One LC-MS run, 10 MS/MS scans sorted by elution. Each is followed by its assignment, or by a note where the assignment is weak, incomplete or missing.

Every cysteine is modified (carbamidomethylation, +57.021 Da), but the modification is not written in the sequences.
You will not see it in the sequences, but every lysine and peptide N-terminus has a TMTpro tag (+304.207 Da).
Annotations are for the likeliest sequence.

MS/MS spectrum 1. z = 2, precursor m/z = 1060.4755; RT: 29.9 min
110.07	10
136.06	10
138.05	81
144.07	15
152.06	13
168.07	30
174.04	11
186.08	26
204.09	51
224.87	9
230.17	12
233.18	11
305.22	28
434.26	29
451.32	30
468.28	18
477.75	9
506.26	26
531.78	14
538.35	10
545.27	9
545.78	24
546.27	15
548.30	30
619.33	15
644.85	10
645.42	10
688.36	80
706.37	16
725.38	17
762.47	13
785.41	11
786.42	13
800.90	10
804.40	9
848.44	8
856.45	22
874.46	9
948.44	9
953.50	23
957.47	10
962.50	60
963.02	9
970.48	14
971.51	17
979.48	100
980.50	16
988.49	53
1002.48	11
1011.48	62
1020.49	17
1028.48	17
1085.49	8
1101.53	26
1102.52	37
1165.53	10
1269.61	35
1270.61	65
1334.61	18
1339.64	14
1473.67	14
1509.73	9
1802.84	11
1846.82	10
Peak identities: 434.26 b1 +E, 548.30 b2 +N, 619.33 b3 +A, 706.37 b4 +S, 874.46 b6 +PA, 971.51 b7 +P, 1473.67 y15-H3PO4, 688.36 b4-H2O, 785.41 b5-H2O, 856.45 b6-H2O, 953.50 b7-H2O, 1846.82 b16-H3PO4, 305.22 cleaved tag, 786.42 b5-H2O isotope
Assignment: ENASPAPGTTAEEAM[Oxidation]S[Phospho]R isolated at M+1
Probability: 30%
Competing matches: ENASPAPGT[Phospho]TAEEAM[Oxidation]SR isolated at M+1, 30%; ENASPAPGTT[Phospho]AEEAM[Oxidation]SR isolated at M+1, 20%
The doubt is over which residue is modified.

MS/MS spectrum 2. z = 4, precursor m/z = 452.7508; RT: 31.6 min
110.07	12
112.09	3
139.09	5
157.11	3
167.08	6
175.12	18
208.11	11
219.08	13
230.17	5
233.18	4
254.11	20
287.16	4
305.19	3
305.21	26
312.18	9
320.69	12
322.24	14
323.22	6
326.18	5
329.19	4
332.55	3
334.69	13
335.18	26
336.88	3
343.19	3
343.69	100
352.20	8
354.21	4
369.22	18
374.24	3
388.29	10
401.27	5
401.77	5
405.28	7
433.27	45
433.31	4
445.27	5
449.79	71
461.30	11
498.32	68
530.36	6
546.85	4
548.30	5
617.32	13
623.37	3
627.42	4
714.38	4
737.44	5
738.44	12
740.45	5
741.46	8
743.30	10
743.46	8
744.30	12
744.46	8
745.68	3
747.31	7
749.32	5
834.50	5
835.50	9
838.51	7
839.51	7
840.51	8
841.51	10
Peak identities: 175.12 y1 +R, 369.22 y3 +PP, 401.27 y4++ +K, 449.79 y5++ +P, 498.32 y6++ +P, 332.55 y6+++, 546.85 y7++ +P, 433.27 b1 +Q, 548.30 b2 +D, 157.11 y1-H2O, 352.20 y3-NH3, 617.32 b3-H3PO4, 714.38 b4-H3PO4, 405.28 a1, 627.42 internal PPK, 112.09 imm R-NH3, 305.21 cleaved tag, 401.77 y4++ isotope
Assignment: QDS[Phospho]PPPKPPR isolated at M+1
Probability: 99%
Competing matches: none

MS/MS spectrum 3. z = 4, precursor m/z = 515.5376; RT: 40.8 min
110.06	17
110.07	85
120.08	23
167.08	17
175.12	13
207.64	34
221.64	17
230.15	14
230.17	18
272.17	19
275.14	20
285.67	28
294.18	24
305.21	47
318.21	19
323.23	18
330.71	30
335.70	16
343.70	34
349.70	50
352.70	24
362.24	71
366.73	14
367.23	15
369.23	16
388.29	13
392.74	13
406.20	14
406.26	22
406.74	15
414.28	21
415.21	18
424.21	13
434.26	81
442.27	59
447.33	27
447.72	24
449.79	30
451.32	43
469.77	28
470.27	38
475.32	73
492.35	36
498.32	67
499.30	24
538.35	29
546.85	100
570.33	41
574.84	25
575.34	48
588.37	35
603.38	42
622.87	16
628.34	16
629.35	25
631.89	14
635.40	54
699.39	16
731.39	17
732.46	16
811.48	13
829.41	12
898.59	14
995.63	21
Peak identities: 451.32 y1 +K, 538.35 y2 +S, 635.40 y3 +P, 318.21 y3++, 732.46 y4 +P, 366.73 y4++, 442.27 b1 +H, 221.64 b1++, 570.33 b2 +Q, 285.67 b2++, 349.70 b3++ +Q, 811.48 b4 +I, 469.77 y6-H3PO4++, 574.84 y8-H3PO4++, 414.28 a1, 110.07 imm H, 305.21 cleaved tag, 367.23 y4++ isotope, 470.27 y6-H3PO4++ isotope, 575.34 y8-H3PO4++ isotope
Assignment: HQQIPLHS[Phospho]PPSK isolated at M+2
Probability: 99%
Competing matches: none

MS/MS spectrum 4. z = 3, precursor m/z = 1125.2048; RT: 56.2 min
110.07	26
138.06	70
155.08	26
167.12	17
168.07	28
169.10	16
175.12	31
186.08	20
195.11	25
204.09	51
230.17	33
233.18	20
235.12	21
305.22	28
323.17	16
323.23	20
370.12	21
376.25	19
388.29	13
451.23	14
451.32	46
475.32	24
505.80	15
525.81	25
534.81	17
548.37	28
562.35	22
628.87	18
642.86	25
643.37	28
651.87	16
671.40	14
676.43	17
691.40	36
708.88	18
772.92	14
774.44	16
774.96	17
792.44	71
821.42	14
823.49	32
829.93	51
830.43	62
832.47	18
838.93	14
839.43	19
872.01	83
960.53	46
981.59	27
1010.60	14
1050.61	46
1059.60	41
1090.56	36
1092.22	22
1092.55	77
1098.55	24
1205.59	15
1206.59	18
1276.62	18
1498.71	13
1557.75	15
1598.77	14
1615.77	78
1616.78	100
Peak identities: 175.12 y1 +R, 832.47 y7, 1090.56 y9 +EE, 1205.59 y10 +D, 1276.62 y11 +A, 1615.77 y14 +PNQ, 981.59 b3 +EKD, 1050.61 b4-H3PO4, 525.81 b4-H3PO4++, 642.86 b6-H3PO4++, 829.93 b9-H3PO4++, 1092.55 b14-H3PO4++, 110.07 imm H, 305.22 cleaved tag, 643.37 b6-H3PO4++ isotope, 830.43 b9-H3PO4++ isotope, 1206.59 y10 isotope, 1616.78 y14 isotope
Assignment: EKDS[Phospho]PHMQDPNQADEEAMTQIIR isolated at M+2
Probability: 90%
Competing matches: none

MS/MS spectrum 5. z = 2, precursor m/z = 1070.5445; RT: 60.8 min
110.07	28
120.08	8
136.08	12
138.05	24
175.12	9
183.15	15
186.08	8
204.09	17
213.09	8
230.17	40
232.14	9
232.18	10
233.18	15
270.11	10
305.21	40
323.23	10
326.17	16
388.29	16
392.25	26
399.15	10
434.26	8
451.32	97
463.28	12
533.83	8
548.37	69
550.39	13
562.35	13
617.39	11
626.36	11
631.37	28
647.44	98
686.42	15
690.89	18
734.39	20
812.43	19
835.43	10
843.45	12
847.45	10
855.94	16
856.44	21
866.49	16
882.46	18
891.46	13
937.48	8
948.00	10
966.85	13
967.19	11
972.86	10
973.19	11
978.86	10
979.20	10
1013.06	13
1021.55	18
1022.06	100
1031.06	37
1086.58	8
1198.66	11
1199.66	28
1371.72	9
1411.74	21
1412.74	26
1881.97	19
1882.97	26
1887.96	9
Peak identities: 175.12 y1 +R, 232.14 y2 +G, 734.39 y6, 835.43 y7 +T, 1198.66 y10 +LHI, 392.25 b1 +S, 463.28 b2 +A, 562.35 b3 +V, 631.37 b4-H3PO4, 843.45 b6-H3PO4, 110.07 imm H, 136.08 imm Y, 305.21 cleaved tag, 1199.66 y10 isotope
Assignment: SAVS[Phospho]PDLHITPIYEGR isolated at M+1
Probability: 90%
Competing matches: none

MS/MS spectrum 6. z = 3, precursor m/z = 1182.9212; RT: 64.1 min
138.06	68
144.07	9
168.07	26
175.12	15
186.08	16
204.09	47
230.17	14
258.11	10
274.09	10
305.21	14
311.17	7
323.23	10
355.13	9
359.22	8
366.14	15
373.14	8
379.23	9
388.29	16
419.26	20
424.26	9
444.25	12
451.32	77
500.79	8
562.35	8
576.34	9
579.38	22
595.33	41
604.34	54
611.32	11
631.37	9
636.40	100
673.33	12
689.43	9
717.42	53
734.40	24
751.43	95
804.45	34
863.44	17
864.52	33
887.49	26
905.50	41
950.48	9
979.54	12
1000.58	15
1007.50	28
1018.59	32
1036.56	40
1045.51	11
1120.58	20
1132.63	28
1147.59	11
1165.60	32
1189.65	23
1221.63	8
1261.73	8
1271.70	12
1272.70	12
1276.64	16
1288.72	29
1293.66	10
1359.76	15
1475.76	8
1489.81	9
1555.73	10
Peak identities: 451.32 y1 +K, 579.38 y2 +Q, 636.40 y3 +G, 751.43 y4 +N[Deamidated], 864.52 y5 +L, 979.54 y6 +D, 1036.56 y7 +G, 1165.60 y8 +E, 1293.66 y9 +Q, 419.26 b1 +N, 604.34 b3 +GQ, 717.42 b4 +L, 804.45 b5 +S, 905.50 b6 +T, 1018.59 b7 +I, 1132.63 b8 +N, 1189.65 b9 +G, 1288.72 b10 +V, 1359.76 b11 +A, 562.35 y2-NH3, 734.40 y4-NH3, 1147.59 y8-H2O, 1276.64 y9-NH3, 1475.76 y11-H3PO4, 1555.73 y11-H2O, 1045.51 y16-H3PO4++, 887.49 b6-H2O, 1000.58 b7-H2O, 1271.70 b10-NH3, 576.34 a3, 689.43 a4, 258.11 internal EQ, 355.13 internal EQD-H2O, 373.14 internal EQD, 305.21 cleaved tag, 1272.70 b10-NH3 isotope
Assignment: NGQLSTINGVAEQDELS[Phospho]LQEGDLN[Deamidated]GQK
Probability: 90%
Competing matches: none

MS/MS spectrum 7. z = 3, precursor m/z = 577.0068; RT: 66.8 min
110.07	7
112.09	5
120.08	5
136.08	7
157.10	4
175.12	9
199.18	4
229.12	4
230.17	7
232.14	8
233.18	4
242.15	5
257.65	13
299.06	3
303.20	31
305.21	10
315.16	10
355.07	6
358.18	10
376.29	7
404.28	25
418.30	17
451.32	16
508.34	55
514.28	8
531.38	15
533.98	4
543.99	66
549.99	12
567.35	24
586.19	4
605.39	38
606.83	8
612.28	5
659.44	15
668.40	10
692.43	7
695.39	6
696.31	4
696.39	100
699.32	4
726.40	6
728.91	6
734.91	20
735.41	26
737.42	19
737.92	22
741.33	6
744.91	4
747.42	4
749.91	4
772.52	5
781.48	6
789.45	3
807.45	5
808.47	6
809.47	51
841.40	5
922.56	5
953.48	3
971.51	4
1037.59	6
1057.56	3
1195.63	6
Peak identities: 451.32 y1 +K, 508.34 y2 +G, 605.39 y3 +P, 303.20 y3++, 692.43 y4 +S, 807.45 y5 +D, 404.28 b1 +V, 567.35 b2 +Y, 696.39 b3 +E, 809.47 b4 +L, 922.56 b5 +L, 1037.59 b6 +D, 789.45 y5-H2O, 376.29 a1, 668.40 a3, 781.48 a4, 229.12 internal LD, 136.08 imm Y, 305.21 cleaved tag
Assignment: VYELLDSPGK
Probability: 99%
Competing matches: none

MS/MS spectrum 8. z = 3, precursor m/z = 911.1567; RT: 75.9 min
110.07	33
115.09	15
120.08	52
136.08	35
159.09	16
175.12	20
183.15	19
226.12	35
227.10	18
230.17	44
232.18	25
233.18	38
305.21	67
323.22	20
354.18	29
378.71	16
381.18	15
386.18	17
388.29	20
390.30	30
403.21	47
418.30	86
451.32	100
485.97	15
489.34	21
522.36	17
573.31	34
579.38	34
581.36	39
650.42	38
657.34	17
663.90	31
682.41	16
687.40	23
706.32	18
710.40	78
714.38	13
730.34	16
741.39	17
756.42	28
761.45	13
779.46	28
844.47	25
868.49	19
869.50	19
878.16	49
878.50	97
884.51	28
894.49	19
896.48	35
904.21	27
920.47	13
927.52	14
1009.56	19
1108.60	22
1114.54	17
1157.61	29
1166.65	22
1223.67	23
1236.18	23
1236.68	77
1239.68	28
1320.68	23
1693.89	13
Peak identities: 451.32 y1 +K, 522.36 y2 +A, 579.38 y3 +G, 650.42 y4 +A, 779.46 y5 +E, 894.49 y6 +D, 663.90 y7++ +K, 418.30 b1 +L, 581.36 b2 +Y, 710.40 b3 +E, 896.48 b4 +W, 1009.56 b5 +I, 761.45 y5-H2O, 927.52 b10-H3PO4++, 390.30 a1, 682.41 a3, 868.49 a4, 878.16 p-H3PO4+++, 136.08 imm Y, 159.09 imm W, 305.21 cleaved tag, 878.50 p-H3PO4+++ isotope
Assignment: LYEWIS[Phospho]IDKDEAGAK isolated at M+1
Probability: 99%
Competing matches: none

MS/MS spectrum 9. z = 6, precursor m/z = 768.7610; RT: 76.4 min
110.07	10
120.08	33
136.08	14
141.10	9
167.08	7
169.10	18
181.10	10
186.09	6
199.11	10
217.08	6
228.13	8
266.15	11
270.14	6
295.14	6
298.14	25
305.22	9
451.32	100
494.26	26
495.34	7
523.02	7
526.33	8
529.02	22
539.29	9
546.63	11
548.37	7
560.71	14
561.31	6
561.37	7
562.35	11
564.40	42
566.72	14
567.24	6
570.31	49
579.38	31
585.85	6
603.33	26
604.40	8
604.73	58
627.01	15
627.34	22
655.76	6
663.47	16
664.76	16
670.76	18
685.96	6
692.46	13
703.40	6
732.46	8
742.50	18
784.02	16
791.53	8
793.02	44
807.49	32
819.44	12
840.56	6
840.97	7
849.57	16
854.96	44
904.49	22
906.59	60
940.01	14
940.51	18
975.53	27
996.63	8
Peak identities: 451.32 y1 +K, 579.38 y2 +Q, 692.46 y3 +L, 807.49 y4 +D, 685.96 b7++, 742.50 b8++ +L, 495.34 b8+++, 793.02 b9++ +T, 529.02 b9+++, 849.57 b10++ +I, 566.72 b10+++, 906.59 b11++ +N, 604.73 b11+++, 670.76 b13+++ +PT, 561.37 y2-H2O, 562.35 y2-NH3, 784.02 b9-H2O++, 840.56 b10-H2O++, 996.63 b13-H2O++, 141.10 internal PA-CO, 169.10 internal PA, 181.10 internal PT-H2O, 186.09 internal AN, 199.11 internal PT, 217.08 internal SE, 228.13 internal IN, 305.22 cleaved tag
Assignment: RKPVLPALTINPTIAEGPS[Phospho]PTSEGASEANLVDLQK isolated at M+1
Probability: 35%
Competing matches: RKPVLPALTINPT[Phospho]IAEGPSPTSEGASEANLVDLQK isolated at M+1, 25%; RKPVLPALTINPTIAEGPSPTSEGAS[Phospho]EANLVDLQK isolated at M+1, 10%; RKPVLPALTINPTIAEGPSPTS[Phospho]EGASEANLVDLQK isolated at M+1, 10%
The doubt is over which residue is modified.

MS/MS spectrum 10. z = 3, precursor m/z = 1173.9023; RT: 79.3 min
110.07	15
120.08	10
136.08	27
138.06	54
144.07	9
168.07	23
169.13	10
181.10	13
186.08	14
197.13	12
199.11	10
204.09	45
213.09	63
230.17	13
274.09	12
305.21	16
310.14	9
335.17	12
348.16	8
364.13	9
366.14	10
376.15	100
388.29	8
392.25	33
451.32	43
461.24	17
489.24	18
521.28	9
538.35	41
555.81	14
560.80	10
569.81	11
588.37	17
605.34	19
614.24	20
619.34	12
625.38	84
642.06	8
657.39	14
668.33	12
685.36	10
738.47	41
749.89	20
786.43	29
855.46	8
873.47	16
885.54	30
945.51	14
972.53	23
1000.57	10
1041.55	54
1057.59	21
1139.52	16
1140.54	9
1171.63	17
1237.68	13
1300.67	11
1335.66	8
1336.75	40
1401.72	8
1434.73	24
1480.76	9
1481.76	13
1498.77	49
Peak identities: 451.32 y1 +K, 538.35 y2 +S, 625.38 y3 +S, 738.47 y4 +L, 885.54 y5 +F, 1000.57 y6 +D, 1057.59 y7 +G, 1171.63 y8 +N, 1300.67 y9 +E, 1401.72 y10 +T, 1498.77 y11 +P, 749.89 y11++, 392.25 b1 +S, 588.37 b3 +PV, 1480.76 y11-H2O, 1481.76 y11-NH3, 657.39 b4-H3PO4, 786.43 b5-H3PO4, 873.47 b6-H3PO4, 972.53 b7-H3PO4, 1335.66 b10-H3PO4, 1434.73 b11-H3PO4, 169.13 internal PV-CO, 181.10 internal PT-H2O, 197.13 internal PV, 199.11 internal PT, 213.09 internal PD, 364.13 internal PVS[Phospho], 376.15 internal PDY, 489.24 internal PDYL, 614.24 internal PTENGD, 120.08 imm F, 136.08 imm Y, 305.21 cleaved tag
Assignment: SPVS[Phospho]ESVS[Phospho]PVVPDYLPTENGDFLSSK isolated at M+1
Probability: 70%
Competing matches: SPVSES[Phospho]VS[Phospho]PVVPDYLPTENGDFLSSK isolated at M+1, 30%
The doubt is over which residue is modified.

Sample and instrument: Origin (species): Homo sapiens. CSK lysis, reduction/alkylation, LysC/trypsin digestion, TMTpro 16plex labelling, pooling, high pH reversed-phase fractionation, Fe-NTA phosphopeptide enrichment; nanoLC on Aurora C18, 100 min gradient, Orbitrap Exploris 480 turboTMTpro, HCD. Conditions of this sample: strain: HEC-50B; material: cells; time: 12 days culture; extract: phosphopeptides (Fe-NTA enrichment); mixed conditions: wild type and MAPK14 knockout, 2D monolayer and 3D spheroid; fraction: 2. Protein digestion was performed with trypsin. MS instrument: Orbitrap Exploris 480 | fragmentation: HCD.